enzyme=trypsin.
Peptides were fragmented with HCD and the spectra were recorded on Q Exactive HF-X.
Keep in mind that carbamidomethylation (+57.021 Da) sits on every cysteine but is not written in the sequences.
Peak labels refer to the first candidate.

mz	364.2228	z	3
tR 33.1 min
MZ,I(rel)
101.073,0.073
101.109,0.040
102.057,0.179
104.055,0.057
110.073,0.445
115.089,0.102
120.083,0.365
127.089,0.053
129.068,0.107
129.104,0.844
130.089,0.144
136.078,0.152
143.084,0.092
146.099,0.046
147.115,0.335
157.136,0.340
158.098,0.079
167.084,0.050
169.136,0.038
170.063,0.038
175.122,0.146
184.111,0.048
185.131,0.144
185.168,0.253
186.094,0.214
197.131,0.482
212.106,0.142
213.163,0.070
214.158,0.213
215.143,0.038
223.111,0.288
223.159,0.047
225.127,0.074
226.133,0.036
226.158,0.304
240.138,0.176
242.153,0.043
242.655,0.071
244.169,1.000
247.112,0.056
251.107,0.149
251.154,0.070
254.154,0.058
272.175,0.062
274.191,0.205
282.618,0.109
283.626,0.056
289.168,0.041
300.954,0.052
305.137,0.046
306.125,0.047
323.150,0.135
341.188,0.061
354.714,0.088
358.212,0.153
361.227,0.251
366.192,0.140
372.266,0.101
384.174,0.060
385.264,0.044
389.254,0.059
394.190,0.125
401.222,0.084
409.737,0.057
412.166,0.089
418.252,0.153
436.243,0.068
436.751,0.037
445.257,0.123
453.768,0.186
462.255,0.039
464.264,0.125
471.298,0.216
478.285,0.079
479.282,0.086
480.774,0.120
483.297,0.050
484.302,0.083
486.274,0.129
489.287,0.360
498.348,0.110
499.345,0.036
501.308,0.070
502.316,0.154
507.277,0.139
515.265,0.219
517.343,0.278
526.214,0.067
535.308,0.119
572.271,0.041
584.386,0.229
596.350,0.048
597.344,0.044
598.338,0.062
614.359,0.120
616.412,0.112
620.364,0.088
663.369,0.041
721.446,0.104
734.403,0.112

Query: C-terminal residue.
Lysine, symbol K.

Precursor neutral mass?
1089.647 Da = 3 × (m/z − 1.00728).

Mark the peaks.
244.169: y2
129.104: y1-H2O
110.073: Imm-H
489.287: y9 2+
157.136: a2
147.115: y1
226.158: y2-H2O
361.227: y6 2+
584.386: y5
471.298: y4
453.768: y8 2+
418.252: y7 2+
358.212: y3
130.089: y1-NH3
185.131: b2
507.277: b5
323.150: internal ANH
394.190: internal AANH
464.264: b9-NH3 2+
445.257: y8-NH3 2+
480.774: y9-NH3 2+
721.446: y6
620.364: b6
479.282: a5
478.285: internal NHIL
341.188: y3-NH3
409.737: y7-NH3 2+
101.109: Imm-K

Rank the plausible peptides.
#1 LAANHILNPK | 99%

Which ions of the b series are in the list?
b2, b5 and b6.

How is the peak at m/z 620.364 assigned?
The identity of the m/z 620.364 peak is b6: the first 6 residues (LAANHI), charge 1+.

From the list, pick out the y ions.
y1, y2, y3, y4, y5, y6, y7, y8 and y9.